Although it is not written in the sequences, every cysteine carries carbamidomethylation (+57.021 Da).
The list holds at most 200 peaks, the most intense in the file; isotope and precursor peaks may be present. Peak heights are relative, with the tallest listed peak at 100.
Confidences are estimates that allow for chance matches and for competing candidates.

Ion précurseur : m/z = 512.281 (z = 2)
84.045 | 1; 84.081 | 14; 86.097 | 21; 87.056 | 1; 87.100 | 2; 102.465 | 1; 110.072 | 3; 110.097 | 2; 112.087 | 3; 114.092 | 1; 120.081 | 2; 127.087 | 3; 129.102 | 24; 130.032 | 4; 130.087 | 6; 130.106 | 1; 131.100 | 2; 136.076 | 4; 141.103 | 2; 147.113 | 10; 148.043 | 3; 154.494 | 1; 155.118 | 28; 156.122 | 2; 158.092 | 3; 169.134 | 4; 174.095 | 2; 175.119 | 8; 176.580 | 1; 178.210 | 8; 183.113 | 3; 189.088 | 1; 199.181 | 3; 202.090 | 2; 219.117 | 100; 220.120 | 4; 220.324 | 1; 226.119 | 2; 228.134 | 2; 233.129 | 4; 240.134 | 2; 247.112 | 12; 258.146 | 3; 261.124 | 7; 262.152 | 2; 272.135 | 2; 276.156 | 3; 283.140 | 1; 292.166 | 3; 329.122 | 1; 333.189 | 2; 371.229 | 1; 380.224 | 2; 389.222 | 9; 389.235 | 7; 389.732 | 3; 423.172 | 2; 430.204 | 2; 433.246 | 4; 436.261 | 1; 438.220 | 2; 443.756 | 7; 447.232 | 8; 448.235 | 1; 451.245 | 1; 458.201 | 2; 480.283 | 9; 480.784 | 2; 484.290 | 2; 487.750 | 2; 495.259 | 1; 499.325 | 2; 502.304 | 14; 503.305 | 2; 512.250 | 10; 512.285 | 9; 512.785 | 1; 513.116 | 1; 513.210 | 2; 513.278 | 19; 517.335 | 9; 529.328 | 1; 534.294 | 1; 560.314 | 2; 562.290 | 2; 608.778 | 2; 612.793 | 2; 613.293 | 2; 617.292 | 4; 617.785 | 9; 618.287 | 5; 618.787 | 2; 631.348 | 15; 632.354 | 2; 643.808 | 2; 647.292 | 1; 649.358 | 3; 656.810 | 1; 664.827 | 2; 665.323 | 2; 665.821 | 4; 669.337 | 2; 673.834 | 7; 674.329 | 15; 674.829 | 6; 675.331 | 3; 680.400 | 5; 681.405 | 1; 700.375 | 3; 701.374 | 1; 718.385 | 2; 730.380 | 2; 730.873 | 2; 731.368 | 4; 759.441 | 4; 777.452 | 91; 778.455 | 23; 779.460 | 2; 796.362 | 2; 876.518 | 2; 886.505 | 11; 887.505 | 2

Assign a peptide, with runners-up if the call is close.
1. M(+15.99)VPYKIEK	confident

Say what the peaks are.
219.117 a2
777.452 y6
129.102 y1-H2O
778.455 y6 13C
86.097 imm L/I
631.348 int PYKIE
502.304 int PYKI
84.081 imm K-NH3
247.112 b2
147.113 y1
480.283 p-CH4SO^2+
389.222 int PYK
512.285 p^2+
517.335 y4
261.124 int PY
130.087 y1-NH3
680.400 y5
136.076 imm Y
220.120 a2 13C
759.441 y6-H2O
233.129 int PY-CO
258.146 y2-H2O
276.156 y2
292.166 int YK
183.113 b2-CH4SO
87.100 imm L/I 13C
480.784 p-CH4SO^2+ 13C
632.354 int PYKIE 13C
876.518 y7
779.460 y6 13C2
499.325 y4-H2O
503.305 int PYKI 13C
380.224 y6-H2O^2+
681.405 y5 13C
130.106 y1-H2O 13C
84.045 imm E-H2O
534.294 int YKIE
512.785 p^2+ 13C
371.229 y3-H2O

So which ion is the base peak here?
The peak at m/z 219.117 is a2: the first 2 residues (MV), charge 1+, minus CO.

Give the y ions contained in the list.
y1, y2, y4, y5, y6 and y7.

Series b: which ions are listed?
b2.

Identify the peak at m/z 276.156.
m/z: 276.156 | Ion: y2 | Description: the last 2 residues (EK), charge 1+